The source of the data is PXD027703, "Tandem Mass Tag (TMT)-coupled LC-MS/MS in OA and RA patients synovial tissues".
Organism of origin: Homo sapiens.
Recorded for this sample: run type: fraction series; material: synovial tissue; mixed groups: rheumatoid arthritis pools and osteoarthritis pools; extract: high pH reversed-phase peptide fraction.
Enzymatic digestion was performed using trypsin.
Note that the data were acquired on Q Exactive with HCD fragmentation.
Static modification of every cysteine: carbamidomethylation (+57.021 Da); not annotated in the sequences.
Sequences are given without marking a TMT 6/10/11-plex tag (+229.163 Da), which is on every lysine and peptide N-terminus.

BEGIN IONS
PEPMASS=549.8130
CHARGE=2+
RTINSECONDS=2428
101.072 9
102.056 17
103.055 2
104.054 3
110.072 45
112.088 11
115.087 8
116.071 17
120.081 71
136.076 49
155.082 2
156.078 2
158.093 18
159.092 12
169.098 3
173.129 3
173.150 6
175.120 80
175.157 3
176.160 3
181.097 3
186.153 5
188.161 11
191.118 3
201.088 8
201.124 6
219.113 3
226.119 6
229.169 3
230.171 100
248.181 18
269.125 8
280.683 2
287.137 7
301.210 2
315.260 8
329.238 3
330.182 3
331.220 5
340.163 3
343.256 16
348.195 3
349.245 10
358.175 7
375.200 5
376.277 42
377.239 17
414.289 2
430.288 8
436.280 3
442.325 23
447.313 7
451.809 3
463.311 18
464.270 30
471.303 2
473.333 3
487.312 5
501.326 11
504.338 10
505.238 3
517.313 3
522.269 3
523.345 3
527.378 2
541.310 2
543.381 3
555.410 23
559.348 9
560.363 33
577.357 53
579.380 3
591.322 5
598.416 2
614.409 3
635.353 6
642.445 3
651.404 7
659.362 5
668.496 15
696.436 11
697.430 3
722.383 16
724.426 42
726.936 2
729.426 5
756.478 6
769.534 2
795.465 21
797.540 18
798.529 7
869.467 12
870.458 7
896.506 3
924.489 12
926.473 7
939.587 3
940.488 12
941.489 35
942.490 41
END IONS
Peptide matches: {"FSLFAER": "very strong, 99%"}
Elemental formula: C49[13C]4H80N11[15N]O13; Theoretical neutral mass: 1097.6072 Da; Error: +3.8 ppm; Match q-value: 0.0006; Protein: Integrin alpha-6 (ITGA6, P23229); Taxon: Homo sapiens; Measured neutral mass: 1097.611 Da; Stretches of unproven order: none
Peak labels: y1 (175.120), y3 (375.200), y4 (522.269), y5 (635.353), y6 (722.383), b1 (377.239), b2 (464.270), b3 (577.357), b4 (724.426), b5 (795.465), y1-NH3 (158.093), y2-NH3 (287.137), y3-NH3 (358.175), y4-NH3 (505.238), b3-H2O (559.348), a1 (349.245), a2 (436.280), a4 (696.436), int(SLF-H2O) (330.182), int(SLF) (348.195), imm E (102.056), imm R-NH3 (112.088), imm F (120.081), cleaved tag (230.171)